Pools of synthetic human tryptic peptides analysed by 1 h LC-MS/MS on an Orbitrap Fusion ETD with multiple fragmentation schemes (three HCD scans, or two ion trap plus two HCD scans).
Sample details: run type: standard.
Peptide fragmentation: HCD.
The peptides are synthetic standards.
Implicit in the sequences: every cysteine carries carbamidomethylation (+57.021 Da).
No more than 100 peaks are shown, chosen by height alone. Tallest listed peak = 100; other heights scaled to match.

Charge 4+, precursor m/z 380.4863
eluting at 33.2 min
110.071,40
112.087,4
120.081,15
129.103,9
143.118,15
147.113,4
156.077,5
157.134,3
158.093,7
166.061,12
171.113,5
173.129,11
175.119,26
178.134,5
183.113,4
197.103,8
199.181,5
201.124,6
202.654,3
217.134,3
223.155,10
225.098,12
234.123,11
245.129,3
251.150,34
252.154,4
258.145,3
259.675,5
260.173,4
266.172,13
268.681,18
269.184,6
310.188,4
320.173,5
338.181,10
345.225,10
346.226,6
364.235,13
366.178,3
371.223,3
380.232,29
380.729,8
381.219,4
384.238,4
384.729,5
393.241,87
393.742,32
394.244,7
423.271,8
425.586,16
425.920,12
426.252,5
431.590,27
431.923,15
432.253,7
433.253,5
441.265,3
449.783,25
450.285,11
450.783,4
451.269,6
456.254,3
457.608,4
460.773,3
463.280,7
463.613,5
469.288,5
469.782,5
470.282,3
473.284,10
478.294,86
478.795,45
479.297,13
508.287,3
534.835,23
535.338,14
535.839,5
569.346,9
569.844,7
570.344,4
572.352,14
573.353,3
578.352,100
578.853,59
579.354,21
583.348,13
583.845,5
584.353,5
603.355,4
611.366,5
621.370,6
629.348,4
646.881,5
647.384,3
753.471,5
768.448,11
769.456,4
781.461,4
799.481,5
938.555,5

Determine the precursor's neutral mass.
With 1.00728 as the proton mass, (m/z − 1.00728) × 4 = 1517.916 Da.

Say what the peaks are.
110.071 → imm. H
112.087 → imm. R-NH3
143.118 → int. LG-CO
158.093 → y1-NH3
171.113 → int. LG
173.129 → int. SL-CO
175.119 → y1
183.113 → int. SL-H2O
197.103 → int. HS-CO
199.181 → a2
201.124 → int. SL
217.134 → b4-H2O^2
223.155 → int. LH-CO
225.098 → int. HS
251.150 → int. LH
252.154 → int. LH 13C
258.145 → int. SLG
320.173 → int. LHS-H2O
338.181 → int. LHS
345.225 → y3
364.235 → b3
384.238 → int. RVQ
384.729 → y7-NH3^2
393.241 → y7^2
393.742 → y7^2 13C
394.244 → y7^2 13C2
423.271 → a4
431.590 → y12^3
431.923 → y12^3 13C
441.265 → y8-NH3^2
449.783 → y8^2
450.285 → y8^2 13C
450.783 → y8^2 13C2
451.269 → b4
456.254 → y4-NH3
469.288 → y13^3
469.782 → y9-NH3^2
470.282 → y9-NH3^2 13C
473.284 → y4
478.294 → y9^2
478.795 → y9^2 13C
479.297 → y9^2 13C2
534.835 → y10^2
535.338 → y10^2 13C
535.839 → y10^2 13C2
569.346 → y11-H2O^2
569.844 → y11-H2O^2 13C
570.344 → y11-H2O^2 13C2
572.352 → y5
573.353 → y5 13C
578.352 → y11^2
578.853 → y11^2 13C
579.354 → y11^2 13C2
621.370 → b6
646.881 → y12^2
647.384 → y12^2 13C
768.448 → y7-NH3
769.456 → y7-NH3 13C
938.555 → y9-NH3

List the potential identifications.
{"LLHSLGLGRVQGLR": 0.99}

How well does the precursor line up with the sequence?
That is an error of +0.4 ppm, since the calculated m/z is 380.4861.

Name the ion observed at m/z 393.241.
Ion: y7^2. m/z: 393.241. Corresponds to the last 7 residues (GRVQGLR), charge 2+.

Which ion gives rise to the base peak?
At m/z 578.352 the ion is y11^2, which denotes the last 11 residues (SLGLGRVQGLR), charge 2+.